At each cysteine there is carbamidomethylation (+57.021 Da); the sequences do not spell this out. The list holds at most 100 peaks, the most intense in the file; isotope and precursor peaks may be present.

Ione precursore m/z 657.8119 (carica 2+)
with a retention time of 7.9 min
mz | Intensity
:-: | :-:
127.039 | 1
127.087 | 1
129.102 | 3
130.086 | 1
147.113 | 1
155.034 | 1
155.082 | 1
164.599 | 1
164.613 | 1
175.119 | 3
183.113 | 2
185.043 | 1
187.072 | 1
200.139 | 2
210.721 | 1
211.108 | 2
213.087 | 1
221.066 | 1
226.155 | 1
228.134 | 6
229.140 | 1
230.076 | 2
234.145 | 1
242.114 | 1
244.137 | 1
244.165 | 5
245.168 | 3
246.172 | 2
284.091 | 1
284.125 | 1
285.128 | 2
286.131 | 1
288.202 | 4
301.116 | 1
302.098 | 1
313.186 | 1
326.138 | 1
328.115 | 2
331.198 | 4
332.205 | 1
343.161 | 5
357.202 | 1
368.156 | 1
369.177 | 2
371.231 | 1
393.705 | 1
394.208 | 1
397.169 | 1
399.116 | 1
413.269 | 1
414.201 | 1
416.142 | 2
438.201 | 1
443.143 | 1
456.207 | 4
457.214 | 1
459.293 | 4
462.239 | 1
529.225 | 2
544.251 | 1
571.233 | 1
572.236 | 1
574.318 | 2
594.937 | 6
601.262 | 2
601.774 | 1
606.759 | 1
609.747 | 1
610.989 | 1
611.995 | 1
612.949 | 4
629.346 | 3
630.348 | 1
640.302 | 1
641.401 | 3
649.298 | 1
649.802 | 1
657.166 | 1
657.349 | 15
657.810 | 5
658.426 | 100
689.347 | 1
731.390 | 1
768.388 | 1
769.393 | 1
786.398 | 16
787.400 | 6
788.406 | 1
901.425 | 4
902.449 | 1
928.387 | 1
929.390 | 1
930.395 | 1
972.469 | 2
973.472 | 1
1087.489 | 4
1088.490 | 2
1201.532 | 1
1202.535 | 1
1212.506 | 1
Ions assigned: [(129.102, "y1-H2O"), (130.086, "y1-NH3"), (147.113, "y1"), (187.072, "internal-DA"), (200.139, "a2"), (211.108, "b2-NH3"), (213.087, "internal-DP"), (226.155, "internal-KP"), (228.134, "b2"), (229.140, "b2 M+1"), (230.076, "internal-ND"), (234.145, "y2"), (284.125, "internal-ADP"), (301.116, "internal-NDA"), (302.098, "internal-DAD"), (313.186, "y3-H2O"), (326.138, "b3-NH3"), (328.115, "internal-DPD"), (331.198, "y3"), (343.161, "b3"), (393.705, "y7²⁺"), (394.208, "y7²⁺ M+1"), (397.169, "b4-NH3"), (414.201, "b4"), (416.142, "internal-NDAD"), (443.143, "internal-DPDD"), (456.207, "internal-PDDK"), (457.214, "internal-PDDK M+1"), (459.293, "y4"), (529.225, "b5"), (544.251, "y10²⁺"), (574.318, "y5"), (649.298, "precursor-NH3²⁺"), (649.802, "precursor-NH3²⁺ M+1"), (657.810, "precursor²⁺"), (689.347, "y6"), (768.388, "y7-H2O"), (769.393, "y7-H2O M+1"), (786.398, "y7"), (787.400, "y7 M+1"), (788.406, "y7 M+2"), (901.425, "y8"), (972.469, "y9"), (973.472, "y9 M+1"), (1087.489, "y10"), (1088.490, "y10 M+1"), (1201.532, "y11"), (1202.535, "y11 M+1")]
Putative IDs:
- LNDADPDDKPSK	almost certain, 99%
Mods: none | Explained intensity: 36% | Bonds covered: 11 of 11 | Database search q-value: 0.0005 | Precursor neutral mass: 1313.609 Da | Stretches of unproven order: none

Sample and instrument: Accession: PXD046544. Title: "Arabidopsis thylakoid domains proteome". Species sampled: Arabidopsis thaliana. Conditions of this sample: strain: Col-0; genotype: wild type; material: thylakoid grana fraction. Protein cleavage by trypsin. Instrument: Q Exactive (fragmentation by HCD).